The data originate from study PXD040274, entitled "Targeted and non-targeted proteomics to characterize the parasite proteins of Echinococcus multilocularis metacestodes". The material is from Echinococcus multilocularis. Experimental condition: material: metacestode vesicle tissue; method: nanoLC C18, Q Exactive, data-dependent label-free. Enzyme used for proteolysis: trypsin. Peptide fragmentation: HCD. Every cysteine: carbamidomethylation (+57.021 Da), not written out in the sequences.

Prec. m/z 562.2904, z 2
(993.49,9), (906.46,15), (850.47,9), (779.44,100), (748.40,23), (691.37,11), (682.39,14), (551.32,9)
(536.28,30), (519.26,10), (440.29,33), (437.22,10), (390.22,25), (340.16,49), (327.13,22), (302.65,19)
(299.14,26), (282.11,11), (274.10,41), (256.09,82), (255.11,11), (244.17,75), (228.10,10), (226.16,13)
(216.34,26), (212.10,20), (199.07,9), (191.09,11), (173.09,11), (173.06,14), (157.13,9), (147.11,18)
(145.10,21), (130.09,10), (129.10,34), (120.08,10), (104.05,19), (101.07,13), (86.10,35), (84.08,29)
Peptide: GDTAPNQPVPK
Assignment confidence: confident, 99%
Error: -0.6 ppm
Intensity explained: 72%
Cleavages seen: 7 of 10
Source protein: Citrate transport protein (EmuJ_000902600, A0A068YA31)
Position in protein: 200-210
Fragment ions: 84.08: imm K-17 | 101.07: imm Q | 129.10: y1-18 | 130.09: y1-17 | 145.10: TA-28 internal | 147.11: y1 | 173.06: b2 | 173.09: TA internal | 212.10: PN internal | 226.16: y2-18 | 244.17: y2 | 256.09: b3-18 | 274.10: b3 | 327.13: b4-18 | 340.16: PNQ internal | 390.22: y7^2 | 437.22: PNQP internal | 440.29: y4 | 536.28: PNQPV internal | 551.32: y5-17 | 682.39: y6 | 779.44: y7 | 850.47: y8